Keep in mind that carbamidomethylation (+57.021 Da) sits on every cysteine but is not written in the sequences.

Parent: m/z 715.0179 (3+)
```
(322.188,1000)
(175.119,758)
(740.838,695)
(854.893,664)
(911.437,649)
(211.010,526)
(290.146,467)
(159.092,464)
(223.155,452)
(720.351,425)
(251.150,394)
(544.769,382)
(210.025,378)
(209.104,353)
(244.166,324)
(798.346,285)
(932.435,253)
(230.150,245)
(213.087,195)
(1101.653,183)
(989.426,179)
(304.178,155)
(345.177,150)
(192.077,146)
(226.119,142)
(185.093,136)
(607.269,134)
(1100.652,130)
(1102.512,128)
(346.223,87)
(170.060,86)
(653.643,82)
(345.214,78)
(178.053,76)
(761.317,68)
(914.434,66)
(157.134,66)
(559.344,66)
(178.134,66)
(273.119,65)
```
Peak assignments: y1 +R (175.12) | y2 +D (290.15) | y5 +STE (607.27) | y6 +L (720.35) | y8 +PD (932.44) | y9 2+ +R (544.77) | y12 2+ +YND (740.84) | y13 2+ +D (798.35) | y14 2+ +L (854.89) | y15 2+ +L (911.44) | y16 3+ +H (653.64) | b3 +IAH (322.19) | y2-NH3 (273.12) | b3-H2O (304.18) | a2 (157.13) | internal-PD-CO (185.09) | internal-AH (209.10) | internal-PD (213.09) | internal-HL-CO (223.16) | internal-HL (251.15)
Interpretation: IAHLLDYNDRPDLSTEDR
Conf.: very high
PTMs: none
Molecular formula: C91H143N27O33
Calculated mass: 2142.0342 Da
Mass error: -1.1 ppm
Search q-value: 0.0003
Stretches of unproven order: I1-A2, Y7-D9, P11-D12, S14-E16

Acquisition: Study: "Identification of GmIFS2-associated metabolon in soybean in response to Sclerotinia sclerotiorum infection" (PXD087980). The sample was taken from Glycine max. Sample conditions: strain: Williams 82; material: stem; genotype: GmIFS2-YFP transgenic; treatment: Sclerotinia sclerotiorum infection; extract: anti-GFP co-immunoprecipitation. Digestion protease: trypsin. These spectra were measured on Q Exactive.